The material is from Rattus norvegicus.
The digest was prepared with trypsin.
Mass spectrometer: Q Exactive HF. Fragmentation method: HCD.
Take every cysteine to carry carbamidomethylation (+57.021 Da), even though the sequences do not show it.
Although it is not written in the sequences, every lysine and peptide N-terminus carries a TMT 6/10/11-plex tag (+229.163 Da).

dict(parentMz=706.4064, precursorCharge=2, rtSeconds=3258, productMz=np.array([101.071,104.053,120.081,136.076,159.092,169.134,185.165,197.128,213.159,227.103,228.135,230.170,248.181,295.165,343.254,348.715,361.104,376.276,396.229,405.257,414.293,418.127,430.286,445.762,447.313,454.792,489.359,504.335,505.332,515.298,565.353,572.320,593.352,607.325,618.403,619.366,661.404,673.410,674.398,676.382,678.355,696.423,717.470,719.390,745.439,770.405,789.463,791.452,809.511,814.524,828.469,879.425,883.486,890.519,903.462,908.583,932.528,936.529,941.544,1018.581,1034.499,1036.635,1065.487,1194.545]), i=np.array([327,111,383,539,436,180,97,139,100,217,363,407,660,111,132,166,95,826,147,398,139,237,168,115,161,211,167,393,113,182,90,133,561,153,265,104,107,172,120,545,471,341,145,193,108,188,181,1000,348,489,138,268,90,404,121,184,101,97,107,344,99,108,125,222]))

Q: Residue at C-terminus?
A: Y = tyrosine.

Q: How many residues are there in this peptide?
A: The peptide has 10 residues.

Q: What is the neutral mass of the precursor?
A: 1410.798 Da, the result of (m/z minus 1.00728) times 2.

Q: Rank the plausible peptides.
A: ADVYLVQVLY
Match confidence: 0.99

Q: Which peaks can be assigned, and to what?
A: 101.071 (immonium Q), 136.076 (immonium Y), 230.170 (cleaved tag), 295.165 (y2), 515.298 (b3), 678.355 (b4), 791.452 (b5), 890.519 (b6), 1018.581 (b7)

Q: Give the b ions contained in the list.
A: b3, b4, b5, b6 and b7.

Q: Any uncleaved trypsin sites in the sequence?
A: No, none.

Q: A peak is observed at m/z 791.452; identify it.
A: The signal at m/z 791.452 is annotated b5: the first 5 residues (ADVYL), charge 1+.